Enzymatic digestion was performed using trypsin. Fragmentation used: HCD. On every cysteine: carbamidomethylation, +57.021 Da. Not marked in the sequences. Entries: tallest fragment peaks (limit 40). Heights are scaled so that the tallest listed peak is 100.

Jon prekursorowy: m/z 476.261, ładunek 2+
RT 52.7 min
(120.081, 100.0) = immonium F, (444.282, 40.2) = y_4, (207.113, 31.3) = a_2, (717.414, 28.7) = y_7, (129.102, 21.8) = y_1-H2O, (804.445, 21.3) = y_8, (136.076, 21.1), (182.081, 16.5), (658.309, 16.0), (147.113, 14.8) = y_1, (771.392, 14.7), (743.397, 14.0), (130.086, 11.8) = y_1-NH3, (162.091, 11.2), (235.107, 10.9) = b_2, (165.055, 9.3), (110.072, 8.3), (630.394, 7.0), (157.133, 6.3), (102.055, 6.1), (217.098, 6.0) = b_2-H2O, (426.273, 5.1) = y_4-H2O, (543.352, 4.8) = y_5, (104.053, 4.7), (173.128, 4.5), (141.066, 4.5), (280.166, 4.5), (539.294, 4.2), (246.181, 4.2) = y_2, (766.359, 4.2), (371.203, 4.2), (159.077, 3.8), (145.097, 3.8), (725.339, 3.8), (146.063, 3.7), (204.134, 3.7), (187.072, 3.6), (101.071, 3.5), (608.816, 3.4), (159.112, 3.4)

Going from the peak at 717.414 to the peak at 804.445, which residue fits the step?
The interval measures 87.031 and matches serine (S), residue mass 87.032.

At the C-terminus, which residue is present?
Lysine, written K.

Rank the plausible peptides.
- FSSSVPTVK (0.99)

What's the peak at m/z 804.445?
m/z 804.445 is identified as y_8, representing the last 8 residues (SSSVPTVK), charge 1+.

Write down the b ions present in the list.
b2.

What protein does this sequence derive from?
Methylmalonate-semialdehyde/malonate-semialdehyde dehydrogenase [acylating], mitochondrial (ALDH6A1, Q02252), residues 33 to 41.